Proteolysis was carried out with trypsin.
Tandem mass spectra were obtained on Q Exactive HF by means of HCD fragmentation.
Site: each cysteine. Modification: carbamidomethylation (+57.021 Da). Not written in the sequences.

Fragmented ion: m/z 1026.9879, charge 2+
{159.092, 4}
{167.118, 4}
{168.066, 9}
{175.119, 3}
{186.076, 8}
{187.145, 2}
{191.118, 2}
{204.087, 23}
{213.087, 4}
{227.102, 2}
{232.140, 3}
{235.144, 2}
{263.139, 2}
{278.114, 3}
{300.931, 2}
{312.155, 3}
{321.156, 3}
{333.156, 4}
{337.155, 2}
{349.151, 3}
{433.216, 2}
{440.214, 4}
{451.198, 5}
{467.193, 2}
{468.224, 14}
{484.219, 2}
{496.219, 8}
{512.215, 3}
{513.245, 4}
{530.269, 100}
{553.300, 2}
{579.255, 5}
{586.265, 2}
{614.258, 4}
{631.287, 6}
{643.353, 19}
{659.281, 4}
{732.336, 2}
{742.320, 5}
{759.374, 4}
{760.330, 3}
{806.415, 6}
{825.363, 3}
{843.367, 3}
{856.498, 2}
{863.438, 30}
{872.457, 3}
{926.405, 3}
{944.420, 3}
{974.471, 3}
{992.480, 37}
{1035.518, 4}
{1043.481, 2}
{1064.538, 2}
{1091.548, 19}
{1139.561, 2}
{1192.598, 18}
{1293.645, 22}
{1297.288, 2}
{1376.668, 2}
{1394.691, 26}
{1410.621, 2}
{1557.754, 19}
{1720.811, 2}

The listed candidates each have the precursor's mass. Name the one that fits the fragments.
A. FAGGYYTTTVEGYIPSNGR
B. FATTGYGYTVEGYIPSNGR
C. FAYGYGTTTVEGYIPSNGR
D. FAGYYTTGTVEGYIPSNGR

It is A, FAGGYYTTTVEGYIPSNGR.

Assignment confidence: 99%
Fragment matches:
mz,ion
175.119,y1
191.118,a2
232.140,y2
278.114,int GGY
333.156,b4
349.151,int AGGY
433.216,y4
468.224,a5
496.219,b5
513.245,y5-NH3
530.269,y5
631.287,a6
643.353,y6
659.281,b6
732.336,a7
742.320,b7-H2O
760.330,b7
806.415,y7
843.367,b8-H2O
863.438,y8
944.420,b9-H2O
974.471,y9-H2O
992.480,y9
1043.481,b10-H2O
1091.548,y10
1192.598,y11
1293.645,y12
1394.691,y13
1410.621,b13
1557.754,y14
1720.811,y15